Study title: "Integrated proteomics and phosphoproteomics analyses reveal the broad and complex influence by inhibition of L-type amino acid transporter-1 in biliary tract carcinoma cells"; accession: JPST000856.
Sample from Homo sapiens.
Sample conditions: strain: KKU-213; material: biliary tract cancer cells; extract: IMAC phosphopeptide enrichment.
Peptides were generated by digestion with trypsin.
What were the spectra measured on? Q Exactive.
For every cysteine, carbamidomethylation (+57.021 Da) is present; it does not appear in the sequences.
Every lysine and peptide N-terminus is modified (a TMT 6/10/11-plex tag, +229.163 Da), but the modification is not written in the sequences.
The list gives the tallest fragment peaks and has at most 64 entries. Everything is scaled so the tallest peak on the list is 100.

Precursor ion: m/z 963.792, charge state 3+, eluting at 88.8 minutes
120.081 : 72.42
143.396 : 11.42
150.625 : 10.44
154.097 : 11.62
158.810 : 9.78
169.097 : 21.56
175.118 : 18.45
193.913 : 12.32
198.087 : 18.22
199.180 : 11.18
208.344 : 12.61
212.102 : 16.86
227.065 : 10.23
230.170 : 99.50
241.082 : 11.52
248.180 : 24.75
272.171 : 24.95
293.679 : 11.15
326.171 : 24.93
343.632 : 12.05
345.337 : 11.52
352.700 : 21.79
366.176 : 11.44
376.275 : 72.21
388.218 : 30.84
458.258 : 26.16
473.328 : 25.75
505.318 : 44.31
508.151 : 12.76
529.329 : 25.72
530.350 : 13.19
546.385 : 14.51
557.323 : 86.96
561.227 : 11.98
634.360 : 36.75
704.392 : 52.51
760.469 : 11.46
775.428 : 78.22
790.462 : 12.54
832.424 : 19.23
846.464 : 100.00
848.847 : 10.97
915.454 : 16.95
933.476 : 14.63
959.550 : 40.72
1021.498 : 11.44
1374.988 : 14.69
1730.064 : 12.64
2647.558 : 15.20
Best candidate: GGNVFAALIQDQS(ph)EEEEEEEK (prob. 0.90)
Mods: phosphorylation on S13; Theoretical neutral mass: 2888.3370 Da; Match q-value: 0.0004; Species: Homo sapiens; Precursor neutral mass: 2888.354 Da; Order not shown by the fragments: G1-N3, I9-E18
Interpreted peaks:
120.081,imm. F
230.170,tag ion
376.275,y1
458.258,b3
505.318,y2
529.329,a4
557.323,b4
634.360,y3
704.392,b5
775.428,b6
846.464,b7
959.550,b8